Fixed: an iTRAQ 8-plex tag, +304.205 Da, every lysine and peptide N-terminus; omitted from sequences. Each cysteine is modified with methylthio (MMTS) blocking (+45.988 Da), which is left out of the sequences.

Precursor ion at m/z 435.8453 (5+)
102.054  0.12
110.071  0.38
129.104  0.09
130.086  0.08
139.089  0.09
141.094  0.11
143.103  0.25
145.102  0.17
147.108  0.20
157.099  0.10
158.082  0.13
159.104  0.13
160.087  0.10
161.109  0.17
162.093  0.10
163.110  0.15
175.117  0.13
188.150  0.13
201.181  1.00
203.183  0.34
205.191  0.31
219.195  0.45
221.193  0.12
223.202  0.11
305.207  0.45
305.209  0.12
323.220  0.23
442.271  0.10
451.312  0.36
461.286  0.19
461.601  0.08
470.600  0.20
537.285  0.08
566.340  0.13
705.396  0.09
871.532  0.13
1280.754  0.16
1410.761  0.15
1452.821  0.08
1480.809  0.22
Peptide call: RKEEEEAEDK 0.95
Mass error: -2.1 ppm; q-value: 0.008; Source protein: Calreticulin (CALR, P27797); Species: Homo sapiens
Marked peaks: y(1)+ at 451.312, y(2)+ at 566.340, b(5)+ at 1280.754, b(6)++ at 705.396, b(6)+++ at 470.600, b(7)+ at 1480.809, b(8)+++ at 537.285, a(7)+ at 1452.821, Imm-E at 102.054, cleaved tag at 305.209

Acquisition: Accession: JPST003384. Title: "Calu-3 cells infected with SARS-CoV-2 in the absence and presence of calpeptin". Source species: Homo sapiens. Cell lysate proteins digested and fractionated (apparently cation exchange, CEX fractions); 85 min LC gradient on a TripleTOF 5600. Sample details: strain: Calu-3; material: cells. Proteolysis: trypsin. The mass spectrometer was TripleTOF 5600.